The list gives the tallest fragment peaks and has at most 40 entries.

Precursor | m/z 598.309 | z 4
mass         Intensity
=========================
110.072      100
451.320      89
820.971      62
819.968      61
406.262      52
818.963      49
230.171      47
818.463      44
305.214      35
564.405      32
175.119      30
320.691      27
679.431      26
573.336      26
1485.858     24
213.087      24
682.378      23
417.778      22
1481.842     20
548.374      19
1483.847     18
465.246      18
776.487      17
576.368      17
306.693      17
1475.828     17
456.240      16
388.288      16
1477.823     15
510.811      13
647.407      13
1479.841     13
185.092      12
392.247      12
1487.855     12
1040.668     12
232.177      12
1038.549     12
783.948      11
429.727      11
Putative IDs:
1. (+304.21)-TPHMSAMHNDTSPDLK(+304.21) - 0.99
Mods: a TMTpro tag on the N-terminus and a TMTpro tag on K16; Calculated monoisotopic mass: 2389.2015 Da; From protein: Hexokinase-1 (HXK1, Q42525); Neutral mass: 2389.207 Da; Residues the ladder does not order: P2-H3, M4-S5, M7-S12
Assignments: 110.072: imm(H), 305.214: tag ion, 320.691: b3(2+), 406.262: b1, 429.727: b5(2+), 451.320: y1, 456.240: b6-18(2+), 465.246: b6(2+), 564.405: y2, 679.431: y3, 776.487: y4

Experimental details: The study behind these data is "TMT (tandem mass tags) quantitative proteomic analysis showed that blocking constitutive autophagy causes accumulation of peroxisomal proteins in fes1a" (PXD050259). This sample is of Arabidopsis thaliana origin. Sample conditions: material: seedlings; medium: MS solid medium. The peptides result from digestion with trypsin. Data were collected with HCD fragmentation on Q Exactive HF.